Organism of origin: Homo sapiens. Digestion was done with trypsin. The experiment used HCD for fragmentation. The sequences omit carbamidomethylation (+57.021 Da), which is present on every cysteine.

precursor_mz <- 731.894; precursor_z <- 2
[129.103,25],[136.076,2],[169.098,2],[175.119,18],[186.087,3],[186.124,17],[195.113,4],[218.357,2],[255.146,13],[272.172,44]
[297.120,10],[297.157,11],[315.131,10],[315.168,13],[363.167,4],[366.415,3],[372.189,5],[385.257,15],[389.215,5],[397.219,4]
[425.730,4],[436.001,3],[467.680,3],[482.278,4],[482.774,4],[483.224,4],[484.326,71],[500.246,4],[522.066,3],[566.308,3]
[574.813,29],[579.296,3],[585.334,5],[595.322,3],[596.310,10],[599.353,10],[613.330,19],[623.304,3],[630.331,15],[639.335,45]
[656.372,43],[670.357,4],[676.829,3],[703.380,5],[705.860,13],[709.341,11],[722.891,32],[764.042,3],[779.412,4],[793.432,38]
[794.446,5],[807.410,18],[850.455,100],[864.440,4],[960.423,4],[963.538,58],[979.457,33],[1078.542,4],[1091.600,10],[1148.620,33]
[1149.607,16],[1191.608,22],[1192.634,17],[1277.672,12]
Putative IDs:
- GKEGQLGHGDVLPR - almost certain, 99%
Chemical formula: C62H103N21O20; Bond coverage: 13 of 13; Protein: Alsin (ALS2, Q96Q42)
Explained peaks:
[129.103,25] = ?,[136.076,2] = ?,[169.098,2] = b2-NH3+,[175.119,18] = y1+,[186.087,3] = int(GQ),[186.124,17] = b2+,[195.113,4] = ?,[218.357,2] = ?,[255.146,13] = y2-NH3+,[272.172,44] = y2+
[297.120,10] = int(EGQ-H2O),[297.157,11] = b3-H2O+,[315.131,10] = int(EGQ),[315.168,13] = b3+,[363.167,4] = ?,[366.415,3] = ?,[372.189,5] = b4+,[385.257,15] = y3+,[389.215,5] = ?,[397.219,4] = y7++
[425.730,4] = y8++,[436.001,3] = ?,[467.680,3] = ?,[482.278,4] = y9++,[482.774,4] = ?,[483.224,4] = b5-NH3+,[484.326,71] = y4+,[500.246,4] = b5+,[522.066,3] = ?,[566.308,3] = y11-NH3++
[574.813,29] = y11++,[579.296,3] = ?,[585.334,5] = a6+,[595.322,3] = b6-H2O+,[596.310,10] = b12++,[599.353,10] = y5+,[613.330,19] = b6+,[623.304,3] = ?,[630.331,15] = y12-H2O++,[639.335,45] = y12++
[656.372,43] = y6+,[670.357,4] = b7+,[676.829,3] = ?,[703.380,5] = y13++,[705.860,13] = ?,[709.341,11] = ?,[722.891,32] = parent-H2O++,[764.042,3] = ?,[779.412,4] = a8+,[793.432,38] = y7+
[794.446,5] = ?,[807.410,18] = b8+,[850.455,100] = y8+,[864.440,4] = b9+,[960.423,4] = ?,[963.538,58] = y9+,[979.457,33] = b10+,[1078.542,4] = b11+,[1091.600,10] = y10+,[1148.620,33] = y11+
[1149.607,16] = ?,[1191.608,22] = b12+,[1192.634,17] = ?,[1277.672,12] = y12+